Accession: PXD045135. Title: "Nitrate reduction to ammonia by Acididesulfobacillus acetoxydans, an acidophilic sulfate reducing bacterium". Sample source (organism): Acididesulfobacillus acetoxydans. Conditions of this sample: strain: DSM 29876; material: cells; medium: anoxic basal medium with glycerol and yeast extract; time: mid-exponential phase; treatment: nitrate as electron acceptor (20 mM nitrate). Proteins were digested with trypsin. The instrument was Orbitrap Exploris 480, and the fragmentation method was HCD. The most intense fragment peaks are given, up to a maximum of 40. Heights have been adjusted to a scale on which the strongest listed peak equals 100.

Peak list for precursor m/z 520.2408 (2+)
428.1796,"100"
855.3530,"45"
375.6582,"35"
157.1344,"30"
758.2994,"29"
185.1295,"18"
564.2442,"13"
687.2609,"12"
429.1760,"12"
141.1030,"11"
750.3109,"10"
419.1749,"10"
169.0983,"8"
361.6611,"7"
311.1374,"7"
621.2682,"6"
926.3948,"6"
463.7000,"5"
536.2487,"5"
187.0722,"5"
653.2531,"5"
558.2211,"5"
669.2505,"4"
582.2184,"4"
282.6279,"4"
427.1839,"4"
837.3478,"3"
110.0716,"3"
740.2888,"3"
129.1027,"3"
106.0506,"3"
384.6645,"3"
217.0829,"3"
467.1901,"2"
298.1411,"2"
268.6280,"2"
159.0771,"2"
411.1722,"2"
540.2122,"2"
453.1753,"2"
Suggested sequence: IAPAEEHGES - confident, 99%
Mods: none
Elemental formula: C43H66N12O18
Theoretical neutral mass: 1038.4618 Da
Precursor mass error: +5.0 ppm
Matched intensity: 80%
Backbone bonds with an ion: 7 of 9
Stretches of unproven order: H7-E9
Peak annotations: {"y1": 106.0506, "Imm-H": 110.0716, "int AP-CO": 141.1030, "a2": 157.1344, "int GE-CO": 159.0771, "int AP": 169.0983, "b2": 185.1295, "int GE": 187.0722, "y2-H2O": 217.0829, "int PAE": 298.1411, "y8-H2O^2": 419.1749, "int PAEE": 427.1839, "y8^2": 428.1796, "y4": 429.1760, "int EEHG": 453.1753, "y9^2": 463.7000, "int AEEH": 467.1901, "y5-H2O": 540.2122, "y5": 558.2211, "int PAEEH": 564.2442, "int PAEEHG": 621.2682, "y6-H2O": 669.2505, "y6": 687.2609, "y7-H2O": 740.2888, "y7": 758.2994, "y8-H2O": 837.3478, "y8": 855.3530, "y9": 926.3948}